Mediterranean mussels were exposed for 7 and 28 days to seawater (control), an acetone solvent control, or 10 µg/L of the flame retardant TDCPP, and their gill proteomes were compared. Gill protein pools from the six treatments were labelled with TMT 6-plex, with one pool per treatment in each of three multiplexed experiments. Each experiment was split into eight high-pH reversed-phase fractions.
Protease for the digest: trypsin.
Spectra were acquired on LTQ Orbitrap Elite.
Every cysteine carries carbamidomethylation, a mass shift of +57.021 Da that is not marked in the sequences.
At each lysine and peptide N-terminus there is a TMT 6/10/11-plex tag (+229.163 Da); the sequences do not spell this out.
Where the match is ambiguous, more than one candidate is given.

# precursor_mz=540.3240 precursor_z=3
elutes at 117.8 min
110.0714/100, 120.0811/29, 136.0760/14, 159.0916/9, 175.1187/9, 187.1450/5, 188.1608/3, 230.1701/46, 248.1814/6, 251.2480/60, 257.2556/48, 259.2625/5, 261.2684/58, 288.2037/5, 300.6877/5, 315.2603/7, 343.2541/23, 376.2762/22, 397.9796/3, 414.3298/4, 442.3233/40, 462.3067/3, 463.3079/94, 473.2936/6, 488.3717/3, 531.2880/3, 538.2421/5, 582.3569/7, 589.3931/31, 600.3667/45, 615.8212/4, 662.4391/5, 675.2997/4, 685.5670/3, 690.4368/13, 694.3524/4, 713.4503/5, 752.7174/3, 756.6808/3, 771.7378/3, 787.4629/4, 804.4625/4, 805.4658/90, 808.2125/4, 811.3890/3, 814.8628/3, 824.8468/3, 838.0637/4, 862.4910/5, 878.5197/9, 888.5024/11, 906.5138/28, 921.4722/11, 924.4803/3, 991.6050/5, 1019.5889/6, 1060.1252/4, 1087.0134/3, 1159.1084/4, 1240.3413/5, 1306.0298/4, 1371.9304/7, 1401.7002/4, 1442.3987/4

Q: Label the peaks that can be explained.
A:
* 376.2762 = y1
* 463.3079 = y2
* 600.3667 = y3
* 300.6877 = y3^2
* 713.4503 = y4
* 343.2541 = b1
* 442.3233 = b2
* 589.3931 = b3
* 690.4368 = b4
* 805.4658 = b5
* 906.5138 = b6
* 1019.5889 = b7
* 582.3569 = y3-18
* 787.4629 = b5-18
* 888.5024 = b6-18
* 315.2603 = a1
* 414.3298 = a2
* 662.4391 = a4
* 878.5197 = a6
* 991.6050 = a7
* 110.0714 = imm H
* 120.0811 = imm F
* 230.1701 = cleaved tag

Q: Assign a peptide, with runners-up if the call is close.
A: LVFTDTLHSK
Confidence: confident

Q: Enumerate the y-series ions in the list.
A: y1, y2, y3 and y4.